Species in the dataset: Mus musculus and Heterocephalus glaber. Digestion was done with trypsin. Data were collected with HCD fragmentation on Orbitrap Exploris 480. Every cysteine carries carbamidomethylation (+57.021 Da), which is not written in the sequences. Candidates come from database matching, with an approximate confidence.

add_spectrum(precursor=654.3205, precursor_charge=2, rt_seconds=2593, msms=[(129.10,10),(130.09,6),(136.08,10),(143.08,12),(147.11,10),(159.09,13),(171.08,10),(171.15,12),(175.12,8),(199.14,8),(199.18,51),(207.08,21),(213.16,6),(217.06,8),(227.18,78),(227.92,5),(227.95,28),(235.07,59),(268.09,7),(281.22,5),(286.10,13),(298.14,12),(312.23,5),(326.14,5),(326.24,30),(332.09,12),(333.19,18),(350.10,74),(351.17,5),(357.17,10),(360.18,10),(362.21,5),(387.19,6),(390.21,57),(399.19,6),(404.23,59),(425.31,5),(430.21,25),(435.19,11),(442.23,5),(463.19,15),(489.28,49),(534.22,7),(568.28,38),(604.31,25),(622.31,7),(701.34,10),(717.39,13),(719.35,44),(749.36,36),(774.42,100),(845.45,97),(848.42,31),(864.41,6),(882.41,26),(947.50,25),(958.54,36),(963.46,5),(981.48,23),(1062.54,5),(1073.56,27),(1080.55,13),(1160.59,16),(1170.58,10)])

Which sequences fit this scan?
M[Oxidation]SDLAGLDVGWK
Certainty: confident, 99%
Alternatives: none close

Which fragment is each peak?
147.11 is y1, 333.19 is y2, 390.21 is y3, 489.28 is y4, 604.31 is y5, 717.39 is y6, 774.42 is y7, 845.45 is y8, 958.54 is y9, 1073.56 is y10, 1160.59 is y11, 235.07 is b2, 350.10 is b3, 463.19 is b4, 534.22 is b5, 129.10 is y1-H2O, 130.09 is y1-NH3, 171.08 is b2-CH4SO, 217.06 is b2-H2O, 286.10 is b3-CH4SO, 332.09 is b3-H2O, 399.19 is b4-CH4SO, 207.08 is a2, 435.19 is a4, 357.17 is int DLAG, 159.09 is immonium W